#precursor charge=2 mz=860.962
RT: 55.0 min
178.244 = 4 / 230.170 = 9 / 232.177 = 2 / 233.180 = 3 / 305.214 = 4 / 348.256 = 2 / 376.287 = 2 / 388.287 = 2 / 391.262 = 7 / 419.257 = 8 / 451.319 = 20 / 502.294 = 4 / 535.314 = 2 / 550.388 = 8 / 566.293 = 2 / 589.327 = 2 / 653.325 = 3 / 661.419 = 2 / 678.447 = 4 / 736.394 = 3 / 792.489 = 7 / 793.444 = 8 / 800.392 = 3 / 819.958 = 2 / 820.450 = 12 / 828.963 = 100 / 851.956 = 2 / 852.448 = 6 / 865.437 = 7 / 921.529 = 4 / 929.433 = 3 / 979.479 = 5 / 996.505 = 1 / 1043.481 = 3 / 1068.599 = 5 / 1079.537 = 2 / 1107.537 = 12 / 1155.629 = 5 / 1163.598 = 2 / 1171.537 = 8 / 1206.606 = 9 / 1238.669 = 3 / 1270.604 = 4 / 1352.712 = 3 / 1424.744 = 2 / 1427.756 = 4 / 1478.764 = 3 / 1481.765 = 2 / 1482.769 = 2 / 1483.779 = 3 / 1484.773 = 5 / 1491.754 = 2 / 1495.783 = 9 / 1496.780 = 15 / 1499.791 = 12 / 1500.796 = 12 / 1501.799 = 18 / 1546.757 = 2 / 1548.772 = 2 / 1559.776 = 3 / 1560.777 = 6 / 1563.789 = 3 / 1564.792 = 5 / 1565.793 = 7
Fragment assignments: 305.214 intact tag, 391.262 a(1), 419.257 b(1), 451.319 y(1), 502.294 b(2)-CH4SO, 550.388 y(2), 566.293 b(2), 589.327 b(3)-CH4SO, 653.325 b(3), 661.419 y(3)-NH3, 678.447 y(3), 736.394 b(4)-CH4SO, 792.489 y(4), 800.392 b(4), 828.963 parent-CH4SO^2, 851.956 parent-H2O^2, 852.448 parent-NH3^2, 865.437 b(5)-CH4SO, 921.529 y(5), 929.433 b(5), 979.479 b(6)-CH4SO, 1043.481 b(6), 1068.599 y(6), 1107.537 b(7)-CH4SO, 1155.629 y(7), 1171.537 b(7), 1206.606 b(8)-CH4SO, 1238.669 y(8)-CH4SO, 1270.604 b(8)
Hits:
  [TMTpro]-NM[Oxidation]SFENQVK[TMTpro] - confident
PTMs: a TMTpro tag on the N-terminus, oxidation on M2 and a TMTpro tag on K9
Elemental formula: C62[13C]14H123N15[15N]4O23S
Theoretical neutral mass: 1719.9111 Da
Explained intensity: 60%
Cleavages seen: 8 of 8
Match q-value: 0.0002
Protein: Intraflagellar transport protein 74 homolog (IFT74, Q96LB3)
Residues: 221-229
Protein's organism: Homo sapiens
Residues the ladder does not order: none

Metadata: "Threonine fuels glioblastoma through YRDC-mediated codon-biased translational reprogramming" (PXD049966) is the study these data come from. The analysed material came from Homo sapiens. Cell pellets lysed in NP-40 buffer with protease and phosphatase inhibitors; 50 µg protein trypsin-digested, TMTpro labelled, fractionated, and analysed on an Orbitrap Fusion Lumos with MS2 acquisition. The sample: strain: GSC456; material: glioblastoma stem cells; health: glioblastoma; fraction: 04. The proteins were cleaved with trypsin. The fragmentation method was HCD, and the measurements were made on Orbitrap Fusion Lumos.